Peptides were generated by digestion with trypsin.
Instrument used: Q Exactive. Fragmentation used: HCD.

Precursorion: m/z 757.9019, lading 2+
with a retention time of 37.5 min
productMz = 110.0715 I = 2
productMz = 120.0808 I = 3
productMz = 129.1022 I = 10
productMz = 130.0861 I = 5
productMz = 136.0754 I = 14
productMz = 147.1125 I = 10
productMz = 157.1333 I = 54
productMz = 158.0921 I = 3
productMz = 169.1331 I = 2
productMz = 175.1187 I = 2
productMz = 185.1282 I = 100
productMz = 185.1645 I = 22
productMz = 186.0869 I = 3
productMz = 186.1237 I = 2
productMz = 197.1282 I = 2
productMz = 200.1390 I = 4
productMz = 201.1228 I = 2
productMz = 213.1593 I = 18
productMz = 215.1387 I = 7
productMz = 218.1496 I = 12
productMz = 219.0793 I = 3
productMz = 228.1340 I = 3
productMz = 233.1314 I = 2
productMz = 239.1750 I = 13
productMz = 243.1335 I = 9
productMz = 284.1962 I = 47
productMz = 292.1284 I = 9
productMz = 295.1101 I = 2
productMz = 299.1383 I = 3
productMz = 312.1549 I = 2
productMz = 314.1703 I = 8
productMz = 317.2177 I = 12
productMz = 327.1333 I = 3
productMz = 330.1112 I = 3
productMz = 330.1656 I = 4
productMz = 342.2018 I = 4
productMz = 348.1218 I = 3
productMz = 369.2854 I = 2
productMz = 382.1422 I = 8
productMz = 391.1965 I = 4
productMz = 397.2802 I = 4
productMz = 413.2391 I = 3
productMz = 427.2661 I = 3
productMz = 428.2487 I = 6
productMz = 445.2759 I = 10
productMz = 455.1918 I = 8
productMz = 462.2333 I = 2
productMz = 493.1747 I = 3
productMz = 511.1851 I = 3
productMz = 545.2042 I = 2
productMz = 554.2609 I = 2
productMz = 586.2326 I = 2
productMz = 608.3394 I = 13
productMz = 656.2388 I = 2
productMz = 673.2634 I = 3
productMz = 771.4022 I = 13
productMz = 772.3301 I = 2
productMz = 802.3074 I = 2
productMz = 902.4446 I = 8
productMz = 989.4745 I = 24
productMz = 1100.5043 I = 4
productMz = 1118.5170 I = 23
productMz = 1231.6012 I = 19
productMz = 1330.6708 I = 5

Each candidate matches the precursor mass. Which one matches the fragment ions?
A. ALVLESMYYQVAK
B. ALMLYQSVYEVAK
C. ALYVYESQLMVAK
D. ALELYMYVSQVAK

A
The b and y ion matches total 14 for A, 5 for B, 5 for C and 7 for D.

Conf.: near certain, 99%
Peak assignments: b2 (185.1282), a2 (157.1333), b3 (284.1962), y8 (989.4745), y9 (1118.5170), internal LV-CO (185.1645), y10 (1231.6012), internal LV (213.1593), immonium Y (136.0754), y6 (771.4022), y5 (608.3394), y2 (218.1496), y3 (317.2177), y4 (445.2759), y1 (147.1125), y1-H2O (129.1022), internal YQ (292.1284), internal LE (243.1335), y7 (902.4446), internal YYQ (455.1918), internal SMY (382.1422), internal LE-CO (215.1387), y4-NH3 (428.2487), y1-NH3 (130.0861), y11 (1330.6708), internal YQV (391.1965), y2-H2O (200.1390), b4 (397.2802), internal LES (330.1656), internal VLE (342.2018), y9-H2O (1100.5043), internal YY (327.1333), y4-H2O (427.2661), internal ESM-H2O (330.1112), internal SM (219.0793), internal YY-CO (299.1383), internal ESMY (511.1851), internal QV (228.1340), internal ESM (348.1218), internal YYQV (554.2609), y2-NH3 (201.1228), a4 (369.2854), internal MY (295.1101), internal LES-H2O (312.1549), internal MYYQ (586.2326), internal YQVA (462.2333), internal SMYY (545.2042)